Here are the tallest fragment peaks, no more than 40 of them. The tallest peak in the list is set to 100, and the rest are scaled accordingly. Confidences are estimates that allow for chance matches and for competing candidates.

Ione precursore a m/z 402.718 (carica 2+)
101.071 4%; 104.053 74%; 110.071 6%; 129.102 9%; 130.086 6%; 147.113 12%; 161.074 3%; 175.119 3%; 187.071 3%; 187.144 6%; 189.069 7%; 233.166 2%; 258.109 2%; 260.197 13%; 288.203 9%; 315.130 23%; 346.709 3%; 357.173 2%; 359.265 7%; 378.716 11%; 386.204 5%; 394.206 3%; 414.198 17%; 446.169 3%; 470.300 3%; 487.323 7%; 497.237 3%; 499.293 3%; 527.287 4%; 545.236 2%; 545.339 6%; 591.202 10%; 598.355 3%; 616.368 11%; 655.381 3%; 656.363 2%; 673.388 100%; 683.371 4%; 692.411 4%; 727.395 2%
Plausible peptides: {"MGEQVLK": "99%"}
Share of listed intensity explained: 79%
Organism: Akkermansia muciniphila
Precursor neutral mass: 803.421 Da
Stretches of unproven order: none
Ions assigned: 673.388: y6 | 104.053: imm(M) | 315.130: int(GEQ) | 414.198: int(GEQV) | 260.197: y2 | 147.113: y1 | 616.368: y5 | 129.102: y1-H2O | 487.323: y4 | 359.265: y3 | 189.069: b2 | 130.086: y1-NH3 | 101.071: imm(Q) | 470.300: y4-NH3 | 446.169: b4 | 161.074: a2 | 187.071: int(GE) | 655.381: y6-H2O | 598.355: y5-H2O | 394.206: prec-NH3^2 | 258.109: int(EQ) | 656.363: y6-NH3 | 545.236: b5

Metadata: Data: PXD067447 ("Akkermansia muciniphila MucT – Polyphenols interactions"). Sampled organism(s): Akkermansia muciniphila ATCC BAA-835. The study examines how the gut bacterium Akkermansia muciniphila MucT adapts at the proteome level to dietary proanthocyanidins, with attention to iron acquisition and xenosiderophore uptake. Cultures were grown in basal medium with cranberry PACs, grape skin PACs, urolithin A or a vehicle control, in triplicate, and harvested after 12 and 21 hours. Experimental condition: strain: MucT (ATCC BAA-835); material: cells; medium: basal medium; treatment: vehicle control; time: 12 h. Proteolysis was carried out with trypsin. Acquired on Orbitrap Exploris 480 with HCD.